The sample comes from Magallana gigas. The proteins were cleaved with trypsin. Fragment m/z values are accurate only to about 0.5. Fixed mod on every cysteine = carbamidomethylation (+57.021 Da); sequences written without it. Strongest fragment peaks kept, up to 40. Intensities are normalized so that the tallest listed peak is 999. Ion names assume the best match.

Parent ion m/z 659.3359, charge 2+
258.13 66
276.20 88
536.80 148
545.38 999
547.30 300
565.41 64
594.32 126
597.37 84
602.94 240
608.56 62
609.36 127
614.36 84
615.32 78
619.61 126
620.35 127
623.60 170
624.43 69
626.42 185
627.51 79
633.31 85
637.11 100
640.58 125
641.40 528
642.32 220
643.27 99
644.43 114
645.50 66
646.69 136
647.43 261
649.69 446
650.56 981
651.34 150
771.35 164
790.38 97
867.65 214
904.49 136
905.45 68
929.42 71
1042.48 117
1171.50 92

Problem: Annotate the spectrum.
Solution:
ion	m/z
y2-H2O	258.13
y2	276.20
y10²⁺	545.38
y5	547.30
y11²⁺	602.94
parent-H2O²⁺	650.56
b7	771.35
y7	790.38
y8	904.49
y8 13C	905.45
b9	929.42
b10	1042.48
b11	1171.50

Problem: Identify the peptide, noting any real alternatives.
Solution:
1. LDNANKDSAIEK	firm, 99%

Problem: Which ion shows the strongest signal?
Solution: m/z 545.38 represents y10²⁺, namely the last 10 residues (NANKDSAIEK), charge 2+.

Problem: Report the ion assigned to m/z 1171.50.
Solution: m/z 1171.50 corresponds to b11, i.e. the first 11 residues (LDNANKDSAIE), charge 1+.

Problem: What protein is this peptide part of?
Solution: General vesicular transport factor p115 (A0A8W8IZE3), residues 741 to 752; number of other genes with the same peptide: 3.

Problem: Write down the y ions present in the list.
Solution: y2, y5, y7, y8, y10 and y11.